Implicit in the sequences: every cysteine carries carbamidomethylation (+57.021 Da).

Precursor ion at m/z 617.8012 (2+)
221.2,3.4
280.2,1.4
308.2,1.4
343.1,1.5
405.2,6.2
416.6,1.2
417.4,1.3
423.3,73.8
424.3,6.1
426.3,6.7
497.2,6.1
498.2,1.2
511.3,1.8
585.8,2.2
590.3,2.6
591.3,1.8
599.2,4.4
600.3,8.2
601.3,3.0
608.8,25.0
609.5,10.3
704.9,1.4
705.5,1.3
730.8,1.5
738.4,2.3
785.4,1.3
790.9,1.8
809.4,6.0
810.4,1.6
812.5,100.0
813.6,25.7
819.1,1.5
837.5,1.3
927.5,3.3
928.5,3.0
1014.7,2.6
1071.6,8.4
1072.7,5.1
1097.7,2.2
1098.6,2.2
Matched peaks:
  426.3 y4
  497.2 y5 +A
  812.5 y8 +PAF
  927.5 y9 +D
  1014.7 y10 +S
  1071.6 y11 +G
  221.2 b2 +(+26)-HG
  308.2 b3 +S
  423.3 b4 +D
  738.4 b7 +PAF
  809.4 b8 +A
  405.2 b4-H2O
  280.2 a3
  608.8 precursor-H2O²⁺
  424.3 b4 13C
  498.2 y5 13C
  810.4 b8 13C
  813.6 y8 13C
  1072.7 y11 13C
Putative IDs: {"(+26)-HGSDPAFAPGPR": 0.85, "something else": 0.15}
PTMs: an acetaldehyde adduct on the N-terminus
Calculated monoisotopic mass: 1233.5891 Da
Mass error: -1.0 ppm
Protein: Protein FAM83H (FAM83H, Q6ZRV2)
Protein positions: 521-532
Neutral mass: 1233.588 Da

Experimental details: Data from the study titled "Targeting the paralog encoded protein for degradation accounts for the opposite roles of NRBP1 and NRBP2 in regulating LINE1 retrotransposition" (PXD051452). Species: Homo sapiens. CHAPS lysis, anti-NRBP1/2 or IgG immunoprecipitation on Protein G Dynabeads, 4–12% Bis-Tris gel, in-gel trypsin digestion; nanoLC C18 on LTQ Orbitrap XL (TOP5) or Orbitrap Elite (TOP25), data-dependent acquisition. Sample details: strain: MCF-7; material: cells; extract: immunoprecipitate, in-gel trypsin digest. The peptides come from proteins digested with trypsin. Fragment m/z values are accurate only to about 0.5.